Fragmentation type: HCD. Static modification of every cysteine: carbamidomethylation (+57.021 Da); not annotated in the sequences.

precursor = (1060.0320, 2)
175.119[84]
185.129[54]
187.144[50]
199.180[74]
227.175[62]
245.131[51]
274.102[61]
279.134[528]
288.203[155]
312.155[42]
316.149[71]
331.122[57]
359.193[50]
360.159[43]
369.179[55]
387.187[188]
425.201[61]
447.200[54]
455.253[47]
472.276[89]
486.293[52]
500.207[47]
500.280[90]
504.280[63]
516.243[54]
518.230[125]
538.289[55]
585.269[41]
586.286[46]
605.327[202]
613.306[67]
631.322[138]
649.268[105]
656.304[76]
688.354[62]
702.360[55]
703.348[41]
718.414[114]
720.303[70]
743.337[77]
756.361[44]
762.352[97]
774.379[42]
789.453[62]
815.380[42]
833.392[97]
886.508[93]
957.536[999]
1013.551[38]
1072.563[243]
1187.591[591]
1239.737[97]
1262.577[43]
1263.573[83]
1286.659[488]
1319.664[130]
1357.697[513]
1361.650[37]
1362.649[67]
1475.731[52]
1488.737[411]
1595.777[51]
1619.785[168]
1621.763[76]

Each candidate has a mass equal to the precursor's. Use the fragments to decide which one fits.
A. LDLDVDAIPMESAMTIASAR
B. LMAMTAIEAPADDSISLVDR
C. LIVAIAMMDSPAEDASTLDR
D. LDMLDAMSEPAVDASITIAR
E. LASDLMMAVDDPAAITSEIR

E, sequence LASDLMMAVDDPAAITSEIR. b and y ion matches: 1 for A, 4 for B, 3 for C, 2 for D and 17 for E.

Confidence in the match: 0.90
Fragment annotation: y1 175.119; b2 185.129; internal LM 245.131; internal ASD 274.102; y2 288.203; internal SDL 316.149; a4 359.193; internal DLM 360.159; b4-H2O 369.179; b4 387.187; y4 504.280; y5 605.327; b6-H2O 613.306; y6 718.414; b7 762.352; y7 789.453; b8-H2O 815.380; b8 833.392; y9 957.536; y10 1072.563; y11 1187.591; y12 1286.659; y13 1357.697; y14 1488.737; y15 1619.785